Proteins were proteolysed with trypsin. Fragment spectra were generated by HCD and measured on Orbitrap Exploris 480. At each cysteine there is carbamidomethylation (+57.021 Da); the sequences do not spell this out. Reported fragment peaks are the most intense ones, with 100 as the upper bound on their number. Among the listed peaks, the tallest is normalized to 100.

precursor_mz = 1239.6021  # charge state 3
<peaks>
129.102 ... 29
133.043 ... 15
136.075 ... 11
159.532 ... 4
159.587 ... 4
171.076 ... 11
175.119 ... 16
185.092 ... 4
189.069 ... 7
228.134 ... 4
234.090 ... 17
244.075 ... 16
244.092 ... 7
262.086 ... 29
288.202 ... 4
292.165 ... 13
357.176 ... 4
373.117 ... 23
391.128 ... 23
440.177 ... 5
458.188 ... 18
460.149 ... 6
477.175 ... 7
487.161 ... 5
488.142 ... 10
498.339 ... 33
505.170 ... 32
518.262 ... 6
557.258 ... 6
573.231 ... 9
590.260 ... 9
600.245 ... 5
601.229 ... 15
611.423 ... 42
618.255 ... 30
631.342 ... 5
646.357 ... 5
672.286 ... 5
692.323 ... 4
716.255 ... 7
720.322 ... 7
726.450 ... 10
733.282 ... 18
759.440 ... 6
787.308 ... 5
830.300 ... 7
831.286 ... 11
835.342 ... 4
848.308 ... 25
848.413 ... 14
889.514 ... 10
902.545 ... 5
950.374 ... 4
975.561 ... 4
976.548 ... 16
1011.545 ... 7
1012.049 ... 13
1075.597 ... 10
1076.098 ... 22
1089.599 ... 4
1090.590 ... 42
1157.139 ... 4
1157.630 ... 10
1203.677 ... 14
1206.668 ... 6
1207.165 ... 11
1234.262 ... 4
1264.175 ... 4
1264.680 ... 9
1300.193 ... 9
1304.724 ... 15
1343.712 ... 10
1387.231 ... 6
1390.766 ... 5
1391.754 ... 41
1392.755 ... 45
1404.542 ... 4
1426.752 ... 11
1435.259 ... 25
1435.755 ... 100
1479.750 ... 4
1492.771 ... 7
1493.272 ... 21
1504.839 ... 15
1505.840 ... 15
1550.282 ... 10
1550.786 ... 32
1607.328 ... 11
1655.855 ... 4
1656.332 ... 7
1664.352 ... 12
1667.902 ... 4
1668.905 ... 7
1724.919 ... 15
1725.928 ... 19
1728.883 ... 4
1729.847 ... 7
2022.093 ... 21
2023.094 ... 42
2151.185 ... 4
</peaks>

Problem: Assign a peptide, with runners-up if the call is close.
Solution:
- CTENLDDPSSADVYKPSLGYISTLNSYN[Deamidated]LPILR (high)

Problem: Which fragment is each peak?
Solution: 133.043 is a1, 136.075 is imm(Y), 175.119 is y1, 185.092 is int PS, 228.134 is int NL, 234.090 is a2, 244.075 is b2-H2O, 244.092 is int EN, 262.086 is b2, 288.202 is y2, 292.165 is int YK, 357.176 is int ENL, 373.117 is b3-H2O, 391.128 is b3, 458.188 is int NLDD, 477.175 is a4, 487.161 is b4-H2O, 488.142 is b4-NH3, 498.339 is y4, 505.170 is b4, 518.262 is int PSLGY, 557.258 is int PSSADV, 590.260 is a5, 600.245 is b5-H2O, 601.229 is b5-NH3, 611.423 is y5, 618.255 is b5, 631.342 is int PSLGYI, 716.255 is b6-NH3, 726.450 is y6, 733.282 is b6, 830.300 is b7-H2O, 831.286 is b7-NH3, 848.308 is b7, 889.514 is y7, 976.548 is y8, 1011.545 is y18++, 1012.049 is y18++ isotope, 1075.597 is y19++, 1076.098 is y19++ isotope, 1090.590 is y9, 1203.677 is y10, 1206.668 is y21++, 1207.165 is y21++ isotope, 1264.175 is y22++, 1264.680 is y22++ isotope, 1304.724 is y11, 1391.754 is y12, 1392.755 is y12 isotope, 1435.259 is y26++, 1492.771 is y27++, 1493.272 is y27++ isotope, 1504.839 is y13, 1505.840 is y13 isotope, 1550.282 is y28++, 1550.786 is y28++ isotope, 1667.902 is y14, 1668.905 is y14 isotope, 1724.919 is y15, 1725.928 is y15 isotope, 2022.093 is y18, 2023.094 is y18 isotope

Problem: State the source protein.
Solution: Cruciferin CRU4 (CRU4, P33522, Brassica napus), residues 287 to 319 (shared; other genes: 5).